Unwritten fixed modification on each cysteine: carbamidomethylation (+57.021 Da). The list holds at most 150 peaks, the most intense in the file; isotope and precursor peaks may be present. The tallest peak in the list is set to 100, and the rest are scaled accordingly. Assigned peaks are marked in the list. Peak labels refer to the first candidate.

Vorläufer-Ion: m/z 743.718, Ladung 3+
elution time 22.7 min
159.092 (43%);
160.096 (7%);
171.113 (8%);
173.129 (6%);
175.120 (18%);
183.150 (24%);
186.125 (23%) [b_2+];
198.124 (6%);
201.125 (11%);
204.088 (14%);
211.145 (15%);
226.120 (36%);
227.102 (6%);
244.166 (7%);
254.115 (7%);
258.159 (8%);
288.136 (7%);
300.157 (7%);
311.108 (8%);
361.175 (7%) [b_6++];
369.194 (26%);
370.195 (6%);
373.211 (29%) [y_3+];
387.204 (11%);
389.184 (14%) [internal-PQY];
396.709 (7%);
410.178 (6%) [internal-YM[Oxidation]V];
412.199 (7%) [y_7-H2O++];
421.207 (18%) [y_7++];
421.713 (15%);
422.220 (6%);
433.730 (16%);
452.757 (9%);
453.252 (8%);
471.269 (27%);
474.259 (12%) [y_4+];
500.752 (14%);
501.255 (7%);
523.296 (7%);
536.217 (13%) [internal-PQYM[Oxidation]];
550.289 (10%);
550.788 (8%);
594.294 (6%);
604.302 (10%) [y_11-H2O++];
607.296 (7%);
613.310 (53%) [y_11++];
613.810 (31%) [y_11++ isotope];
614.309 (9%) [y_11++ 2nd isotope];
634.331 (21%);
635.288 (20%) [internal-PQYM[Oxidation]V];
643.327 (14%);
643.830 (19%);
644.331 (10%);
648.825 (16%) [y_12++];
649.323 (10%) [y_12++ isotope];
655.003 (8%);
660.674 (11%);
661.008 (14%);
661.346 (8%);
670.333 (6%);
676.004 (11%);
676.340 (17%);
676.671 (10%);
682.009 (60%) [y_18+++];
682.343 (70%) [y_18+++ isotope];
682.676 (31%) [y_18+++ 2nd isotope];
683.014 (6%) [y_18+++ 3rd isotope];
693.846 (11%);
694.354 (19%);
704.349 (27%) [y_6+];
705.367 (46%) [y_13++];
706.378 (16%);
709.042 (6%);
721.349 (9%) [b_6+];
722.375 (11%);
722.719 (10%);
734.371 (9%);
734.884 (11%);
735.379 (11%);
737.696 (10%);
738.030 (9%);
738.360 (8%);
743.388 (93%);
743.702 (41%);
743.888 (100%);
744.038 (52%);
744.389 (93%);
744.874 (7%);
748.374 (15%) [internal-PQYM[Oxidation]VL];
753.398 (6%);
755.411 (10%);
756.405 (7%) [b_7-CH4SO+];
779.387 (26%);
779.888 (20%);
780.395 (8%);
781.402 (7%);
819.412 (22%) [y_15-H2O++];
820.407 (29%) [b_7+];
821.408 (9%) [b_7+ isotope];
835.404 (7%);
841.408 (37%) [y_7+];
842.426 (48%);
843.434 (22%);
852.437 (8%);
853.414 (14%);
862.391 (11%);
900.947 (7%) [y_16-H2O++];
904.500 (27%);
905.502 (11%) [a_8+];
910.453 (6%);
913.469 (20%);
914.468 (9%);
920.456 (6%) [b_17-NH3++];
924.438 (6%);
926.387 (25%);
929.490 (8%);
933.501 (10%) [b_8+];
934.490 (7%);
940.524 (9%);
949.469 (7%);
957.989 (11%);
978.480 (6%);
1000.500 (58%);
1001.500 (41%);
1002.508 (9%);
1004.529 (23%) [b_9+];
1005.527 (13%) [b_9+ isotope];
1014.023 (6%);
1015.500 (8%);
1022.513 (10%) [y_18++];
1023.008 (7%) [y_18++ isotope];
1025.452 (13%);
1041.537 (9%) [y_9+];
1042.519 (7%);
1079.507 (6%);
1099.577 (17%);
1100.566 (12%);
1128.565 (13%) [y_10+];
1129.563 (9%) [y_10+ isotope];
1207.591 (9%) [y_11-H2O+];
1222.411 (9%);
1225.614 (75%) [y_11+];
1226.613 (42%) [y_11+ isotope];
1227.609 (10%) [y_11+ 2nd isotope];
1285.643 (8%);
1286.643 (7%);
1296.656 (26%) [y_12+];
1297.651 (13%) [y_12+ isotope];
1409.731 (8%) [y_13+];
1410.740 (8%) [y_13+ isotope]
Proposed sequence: GKPQYM[Oxidation]VLAPSSLHTETPEK
P(correct): 99%
Alternatives: none in contention
PTMs: oxidation on M6 | Elemental formula: C98H157N25O32S | Share of listed intensity explained: 37% | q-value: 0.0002 | Source protein: Alpha-2-macroglobulin (A2M, F6QAD8)
Likely co-fragmented peptide: VTWVSAHAYPAQR (2+), giving 175.120 y_1+; 201.125 b_2+; 387.204 b_3+; 471.269 y_4+; 634.331 y_5+; 781.402 b_7+; 842.426 y_7+; 852.437 b_8+; 913.469 y_8+; 1000.500 y_9+; 1015.500 b_9+; 1099.577 y_10+; 1285.643 y_11+

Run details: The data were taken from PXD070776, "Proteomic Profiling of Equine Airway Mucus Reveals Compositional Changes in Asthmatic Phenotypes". The sample originates from Equus caballus. Experimental condition: material: airway mucus from bronchoalveolar lavage fluid; extract: Alcian Blue precipitated mucus pellet, FASP tryptic digest. The proteins had been digested by trypsin. Instrument and fragmentation method: Q Exactive HF, HCD.